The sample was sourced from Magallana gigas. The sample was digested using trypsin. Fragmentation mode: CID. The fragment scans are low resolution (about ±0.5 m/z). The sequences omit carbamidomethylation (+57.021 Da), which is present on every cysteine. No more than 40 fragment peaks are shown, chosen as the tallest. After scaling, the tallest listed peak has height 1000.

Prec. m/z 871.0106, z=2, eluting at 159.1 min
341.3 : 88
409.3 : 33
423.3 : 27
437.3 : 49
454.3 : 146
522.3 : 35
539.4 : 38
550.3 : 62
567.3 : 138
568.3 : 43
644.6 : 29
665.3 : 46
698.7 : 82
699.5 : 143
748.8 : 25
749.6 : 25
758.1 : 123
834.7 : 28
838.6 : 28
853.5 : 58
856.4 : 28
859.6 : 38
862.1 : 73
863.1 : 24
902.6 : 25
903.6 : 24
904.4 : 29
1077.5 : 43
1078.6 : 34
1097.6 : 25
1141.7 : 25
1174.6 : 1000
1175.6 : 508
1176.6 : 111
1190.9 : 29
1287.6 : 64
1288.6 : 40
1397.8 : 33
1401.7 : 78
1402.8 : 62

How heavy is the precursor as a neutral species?
1740.007 Da, where the mass equals 2 times (m/z − 1.00728).

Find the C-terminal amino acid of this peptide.
Residue: lysine (K).

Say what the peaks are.
y3 (423.3) | y5 (665.3) | y9 (1077.5) | y10 (1174.6) | y11 (1287.6) | y12 (1401.7) | y13(2+) (758.1) | b4 (454.3) | b5 (567.3) | y13-18(2+) (748.8) | b4-17 (437.3) | b5-17 (550.3) | precursor-18(2+) (862.1) | b5+i (568.3) | y9+i (1078.6) | y10+i (1175.6) | y11+i (1288.6) | y12+i (1402.8)

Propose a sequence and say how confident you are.
#1 ILINLPGELIELFEK - 99%

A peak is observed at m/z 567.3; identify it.
Peak at m/z 567.3, assigned b5: the first 5 residues (ILINL), charge 1+.

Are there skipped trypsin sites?
No missed sites.

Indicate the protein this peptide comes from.
Heat shock 70 kDa protein 12B (A0A8W8L8H8), residues 350 to 364 (shared; other genes: 3).

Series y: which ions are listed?
y3, y5, y9, y10, y11, y12 and y13.